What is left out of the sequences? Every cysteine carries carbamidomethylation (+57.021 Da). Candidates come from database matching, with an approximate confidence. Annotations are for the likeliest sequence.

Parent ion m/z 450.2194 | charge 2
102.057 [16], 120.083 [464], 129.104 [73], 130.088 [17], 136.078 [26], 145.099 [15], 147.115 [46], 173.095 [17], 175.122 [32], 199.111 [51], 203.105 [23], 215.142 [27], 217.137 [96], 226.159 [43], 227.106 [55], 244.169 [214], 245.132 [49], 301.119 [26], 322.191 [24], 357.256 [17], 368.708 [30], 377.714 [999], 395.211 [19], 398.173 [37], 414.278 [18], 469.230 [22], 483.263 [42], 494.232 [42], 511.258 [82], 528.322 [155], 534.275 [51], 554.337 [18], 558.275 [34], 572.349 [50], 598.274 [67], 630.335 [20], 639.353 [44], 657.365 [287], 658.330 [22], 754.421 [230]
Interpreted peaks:
  120.083 F immonium
  130.088 y1-NH3
  147.115 y1
  203.105 a2
Ranked matches:
  TEFM[Oxidation]LDK (60%)
  none of these (40%)

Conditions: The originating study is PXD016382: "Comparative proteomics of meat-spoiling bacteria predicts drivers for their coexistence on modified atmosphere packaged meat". The sample: material: bacterial cells; medium: meat simulation medium; time: exponential growth phase. Protease for the digest: trypsin. Instrument: Q Exactive HF-X, HCD.